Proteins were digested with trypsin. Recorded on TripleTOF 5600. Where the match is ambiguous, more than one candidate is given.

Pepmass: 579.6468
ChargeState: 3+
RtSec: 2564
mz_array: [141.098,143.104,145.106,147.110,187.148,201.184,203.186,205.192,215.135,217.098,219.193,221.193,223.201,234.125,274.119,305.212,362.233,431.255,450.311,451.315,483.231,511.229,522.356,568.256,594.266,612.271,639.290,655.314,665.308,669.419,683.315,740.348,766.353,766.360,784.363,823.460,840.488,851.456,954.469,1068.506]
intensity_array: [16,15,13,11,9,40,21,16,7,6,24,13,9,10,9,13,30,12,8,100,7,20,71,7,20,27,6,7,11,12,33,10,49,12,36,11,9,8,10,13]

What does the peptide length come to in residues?
The peptide has 11 residues.

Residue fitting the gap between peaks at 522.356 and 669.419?
The residue matching the gap of 147.063 is phenylalanine (F), residue mass 147.068.

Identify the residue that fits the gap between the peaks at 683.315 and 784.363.
A difference of 101.048 is observed; it matches threonine (T), residue mass 101.048.

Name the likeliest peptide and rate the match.
(+304.21)-GC(+45.99)TATLGNFAK(+304.21) (0.99)

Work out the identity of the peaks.
y1 451.315, y2 522.356, b5-H2O 766.353, b5 784.363, b4 683.315, b1 362.233, b3 612.271, b3-H2O 594.266, b2 511.229, tag ion 305.212, b8 1068.506, y3 669.419, b4-H2O 665.308, y5-NH3 823.460, b7 954.469, y5 840.488, a2 483.231

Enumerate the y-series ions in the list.
y1, y2, y3 and y5.

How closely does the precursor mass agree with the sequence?
theoretical_mz=579.6476; error=-1.4 ppm.

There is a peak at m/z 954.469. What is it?
The ion b7 gives the peak at m/z 954.469; it corresponds to the first 7 residues (GCTATLG), charge 1+.

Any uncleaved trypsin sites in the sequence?
Count: 0.